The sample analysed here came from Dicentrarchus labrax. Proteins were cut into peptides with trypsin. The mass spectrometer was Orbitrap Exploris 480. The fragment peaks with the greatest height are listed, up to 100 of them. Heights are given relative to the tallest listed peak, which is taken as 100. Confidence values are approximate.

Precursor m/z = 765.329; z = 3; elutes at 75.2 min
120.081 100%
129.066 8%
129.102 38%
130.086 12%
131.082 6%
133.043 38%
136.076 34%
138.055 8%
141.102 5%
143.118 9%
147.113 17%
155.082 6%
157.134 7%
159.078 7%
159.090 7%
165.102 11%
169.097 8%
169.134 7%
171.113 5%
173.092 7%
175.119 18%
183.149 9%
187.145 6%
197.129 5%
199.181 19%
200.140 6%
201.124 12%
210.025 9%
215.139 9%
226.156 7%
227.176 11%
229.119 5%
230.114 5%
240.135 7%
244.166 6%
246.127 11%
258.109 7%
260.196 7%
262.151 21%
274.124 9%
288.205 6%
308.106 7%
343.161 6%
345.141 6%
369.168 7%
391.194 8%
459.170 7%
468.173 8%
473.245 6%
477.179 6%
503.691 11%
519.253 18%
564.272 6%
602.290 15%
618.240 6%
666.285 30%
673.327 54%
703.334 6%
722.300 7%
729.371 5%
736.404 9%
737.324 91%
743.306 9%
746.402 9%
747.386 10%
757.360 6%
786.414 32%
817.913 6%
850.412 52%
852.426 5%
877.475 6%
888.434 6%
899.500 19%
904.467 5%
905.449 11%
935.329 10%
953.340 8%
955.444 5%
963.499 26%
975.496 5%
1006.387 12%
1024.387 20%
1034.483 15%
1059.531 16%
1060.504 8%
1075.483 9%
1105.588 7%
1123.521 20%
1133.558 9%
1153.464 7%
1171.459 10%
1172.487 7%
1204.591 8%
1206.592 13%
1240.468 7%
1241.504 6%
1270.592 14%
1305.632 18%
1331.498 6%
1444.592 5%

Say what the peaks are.
120.08 = Imm-F, 737.32 = y6, 673.33 = y6-CH4SO, 850.41 = y7, 133.04 = Imm-C(cam), 786.41 = y7-CH4SO, 666.29 = y5, 963.50 = y8, 262.15 = y2, 1024.39 = b11, 1123.52 = y9, 899.50 = y8-CH4SO, 175.12 = y1, 519.25 = y4, 1059.53 = y9-CH4SO, 602.29 = y5-CH4SO, 1270.59 = y10, 1206.59 = y10-CH4SO, 1006.39 = b11-H2O, 1171.46 = b12, 935.33 = b10-H2O, 391.19 = y3, 129.07 = b2, 953.34 = b10, 1153.46 = b12-H2O, 369.17 = y6 2+, 618.24 = b7, 1331.50 = b13, 345.14 = b4, 473.25 = y8-H2O 2+, 230.11 = b3, 1444.59 = b14

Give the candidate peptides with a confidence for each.
AGTDSDASM[Oxidation]TAFC[Carbamidomethyl]LIAM[Oxidation]QESR
Estimated confidence: very high

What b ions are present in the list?
b2, b3, b4, b7, b10, b11, b12, b13 and b14.

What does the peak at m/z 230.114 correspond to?
m/z 230.114 represents b3, namely the first 3 residues (AGT), charge 1+.

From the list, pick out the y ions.
y1, y2, y3, y4, y5, y6, y7, y8, y9 and y10.

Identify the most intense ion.
That peak, m/z 120.081, is Imm-F: the immonium ion of phenylalanine.